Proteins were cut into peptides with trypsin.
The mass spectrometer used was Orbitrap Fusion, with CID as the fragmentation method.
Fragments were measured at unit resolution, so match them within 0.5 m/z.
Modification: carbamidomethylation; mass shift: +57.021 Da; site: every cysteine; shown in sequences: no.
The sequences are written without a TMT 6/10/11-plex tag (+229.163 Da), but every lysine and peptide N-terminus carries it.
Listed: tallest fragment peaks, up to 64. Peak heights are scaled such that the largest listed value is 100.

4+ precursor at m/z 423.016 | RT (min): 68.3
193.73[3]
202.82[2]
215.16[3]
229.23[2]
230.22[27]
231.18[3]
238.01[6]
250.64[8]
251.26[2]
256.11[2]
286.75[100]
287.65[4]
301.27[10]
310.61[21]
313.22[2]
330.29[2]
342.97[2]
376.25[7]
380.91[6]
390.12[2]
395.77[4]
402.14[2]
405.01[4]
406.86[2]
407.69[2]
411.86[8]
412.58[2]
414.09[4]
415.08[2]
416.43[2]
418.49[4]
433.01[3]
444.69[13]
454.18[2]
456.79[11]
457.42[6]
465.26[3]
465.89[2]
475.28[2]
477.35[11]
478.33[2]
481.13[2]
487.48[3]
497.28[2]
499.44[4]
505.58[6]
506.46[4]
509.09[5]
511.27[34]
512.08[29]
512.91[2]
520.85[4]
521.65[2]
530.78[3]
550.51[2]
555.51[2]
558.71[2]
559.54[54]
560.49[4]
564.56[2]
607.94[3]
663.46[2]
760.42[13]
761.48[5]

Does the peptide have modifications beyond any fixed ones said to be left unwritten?
Modifications to report: none.

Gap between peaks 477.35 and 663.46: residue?
The residue mass of tryptophan (W) is 186.08, which matches the gap of 186.11.

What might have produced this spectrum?
RADKPWTK
Confidence: 99%
Also possible: none found

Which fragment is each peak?
286.75 b3(2+), 310.61 b4(3+), 376.25 y1, 380.91 y4(2+), 456.79 b4-NH3(2+) or b4-H2O(2+), 457.42 b2, 477.35 y2, 478.33 y2 iso1, 559.54 y5(2+), 663.46 y3, 760.42 y4, 761.48 y4 iso1

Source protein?
Phosphatase and actin regulator 4 (PHACTR4, Q8IZ21), residues 659 to 666.

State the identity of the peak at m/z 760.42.
The peak at m/z 760.42 is the ion y4, which here means the last 4 residues (PWTK), charge 1+.

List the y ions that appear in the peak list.
y1, y2, y3, y4 and y5.

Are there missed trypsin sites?
The enzyme failed to cut after R1, giving a count of 1.